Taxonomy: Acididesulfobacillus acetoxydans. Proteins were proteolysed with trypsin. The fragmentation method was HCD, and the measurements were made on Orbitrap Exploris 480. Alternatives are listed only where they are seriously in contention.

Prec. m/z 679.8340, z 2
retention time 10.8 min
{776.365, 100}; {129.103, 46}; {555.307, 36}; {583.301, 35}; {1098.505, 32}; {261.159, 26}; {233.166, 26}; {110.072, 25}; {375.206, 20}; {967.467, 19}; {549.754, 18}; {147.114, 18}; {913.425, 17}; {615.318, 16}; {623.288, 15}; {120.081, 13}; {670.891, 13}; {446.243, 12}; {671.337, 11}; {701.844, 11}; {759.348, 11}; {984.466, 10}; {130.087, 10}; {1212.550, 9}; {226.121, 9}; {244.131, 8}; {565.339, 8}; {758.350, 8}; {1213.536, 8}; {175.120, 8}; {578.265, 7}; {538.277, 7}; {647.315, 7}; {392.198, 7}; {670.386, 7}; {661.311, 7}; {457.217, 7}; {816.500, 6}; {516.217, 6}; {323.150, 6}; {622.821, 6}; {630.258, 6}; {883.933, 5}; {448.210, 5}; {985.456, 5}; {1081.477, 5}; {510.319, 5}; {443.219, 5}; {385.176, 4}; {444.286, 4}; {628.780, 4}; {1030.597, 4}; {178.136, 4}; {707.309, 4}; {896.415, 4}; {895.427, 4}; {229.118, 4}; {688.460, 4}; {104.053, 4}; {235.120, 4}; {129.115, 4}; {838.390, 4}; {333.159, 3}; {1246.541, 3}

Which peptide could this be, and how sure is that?
LFNAHPTGEMNK - 0.99

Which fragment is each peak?
104.05 → immonium M
110.07 → immonium H
120.08 → immonium F
129.10 → y1-H2O
130.09 → y1-NH3
147.11 → y1
233.17 → a2
235.12 → int. HP
244.13 → y2-NH3
261.16 → b2
323.15 → int. NAH
333.16 → int. FNA
375.21 → b3
385.18 → int. PTGE
392.20 → y3
446.24 → b4
448.21 → y8-H2O^2+
457.22 → y8^2+
516.22 → int. PTGEM
549.75 → b10^2+
555.31 → a5
578.27 → y5
583.30 → b5
623.29 → y11^2+
630.26 → int. PTGEMN
758.35 → y7-H2O
759.35 → y7-NH3
776.37 → y7
895.43 → y8-H2O
913.43 → y8
967.47 → b9
984.47 → y9
1081.48 → b10-NH3
1098.51 → b10
1212.55 → b11

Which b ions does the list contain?
b2, b3, b4, b5, b9, b10 and b11.